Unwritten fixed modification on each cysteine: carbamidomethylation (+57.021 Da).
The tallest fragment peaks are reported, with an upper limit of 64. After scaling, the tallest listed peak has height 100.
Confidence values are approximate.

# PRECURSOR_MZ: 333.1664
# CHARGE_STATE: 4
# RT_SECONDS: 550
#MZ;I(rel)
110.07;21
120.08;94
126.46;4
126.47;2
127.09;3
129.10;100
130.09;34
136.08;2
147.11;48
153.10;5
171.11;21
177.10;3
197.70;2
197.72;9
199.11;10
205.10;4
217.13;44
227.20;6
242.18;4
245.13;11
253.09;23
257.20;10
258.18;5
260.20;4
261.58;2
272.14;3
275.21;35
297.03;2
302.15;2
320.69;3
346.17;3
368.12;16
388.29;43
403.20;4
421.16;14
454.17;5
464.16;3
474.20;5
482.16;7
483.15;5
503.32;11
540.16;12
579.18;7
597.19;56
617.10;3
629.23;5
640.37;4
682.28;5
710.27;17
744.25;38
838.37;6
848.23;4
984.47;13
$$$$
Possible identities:
1. TPFGGDDHDLKK | high
PTMs: none; Matched intensity: 71%; Bond coverage: 8 of 11; Protein: Carboxylesterase type B domain-containing protein (SMACR_02515, A0A8S8ZNF9); Protein positions: 755-766; Measured neutral mass: 1328.636 Da
Peaks accounted for: Imm-H = 110.07, Imm-F = 120.08, y1-H2O = 129.10, y1-NH3 = 130.09, y1 = 147.11, a2 = 171.11, internal FG-CO = 177.10, b2 = 199.11, internal FG = 205.10, internal PF-CO = 217.13, internal LK = 242.18, internal PF = 245.13, internal DH = 253.09, y2-H2O = 257.20, y2-NH3 = 258.18, y2 = 275.21, y5²⁺ = 320.69, b3 = 346.17, internal DDH = 368.12, y3 = 388.29, b4 = 403.20, internal PFGGD = 474.20, y4 = 503.32, y5 = 640.37, y9 = 984.47

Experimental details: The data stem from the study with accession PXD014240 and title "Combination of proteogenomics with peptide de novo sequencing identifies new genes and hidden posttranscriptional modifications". Sample organism: Sordaria macrospora. Conditions of this sample: strain: R19027 (wild type); genotype: wild type; genome: PRJNA391581; material: mycelium; time: 7 days; medium: BMM liquid medium; method: trypsin digestion, pH 8. The peptides result from digestion with trypsin.